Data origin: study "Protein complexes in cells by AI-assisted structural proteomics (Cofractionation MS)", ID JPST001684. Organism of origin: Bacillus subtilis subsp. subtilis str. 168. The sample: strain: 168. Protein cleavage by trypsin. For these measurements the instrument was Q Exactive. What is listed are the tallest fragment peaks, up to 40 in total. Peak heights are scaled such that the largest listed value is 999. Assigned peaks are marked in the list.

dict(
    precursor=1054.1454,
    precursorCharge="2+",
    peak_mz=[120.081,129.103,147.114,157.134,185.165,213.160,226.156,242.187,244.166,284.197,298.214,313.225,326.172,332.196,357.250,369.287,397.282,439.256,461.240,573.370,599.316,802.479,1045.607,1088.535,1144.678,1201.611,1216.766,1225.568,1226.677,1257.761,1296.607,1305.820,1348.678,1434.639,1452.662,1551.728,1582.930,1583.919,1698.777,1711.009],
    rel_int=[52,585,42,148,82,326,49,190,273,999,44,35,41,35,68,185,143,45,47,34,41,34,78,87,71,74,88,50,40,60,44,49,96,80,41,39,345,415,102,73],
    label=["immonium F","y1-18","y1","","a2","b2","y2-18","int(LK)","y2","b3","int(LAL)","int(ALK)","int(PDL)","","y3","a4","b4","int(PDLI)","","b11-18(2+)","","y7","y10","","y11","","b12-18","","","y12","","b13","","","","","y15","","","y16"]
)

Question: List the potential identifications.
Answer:
- VLALKPDLIVTAAFGQILPK [0.99]

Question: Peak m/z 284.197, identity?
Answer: Peak at m/z 284.197, assigned b3: the first 3 residues (VLA), charge 1+.

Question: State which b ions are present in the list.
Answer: b2, b3, b4 and b13.

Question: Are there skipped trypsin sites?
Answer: None.

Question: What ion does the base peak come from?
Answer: Peak m/z 284.197 -> b3: the first 3 residues (VLA), charge 1+.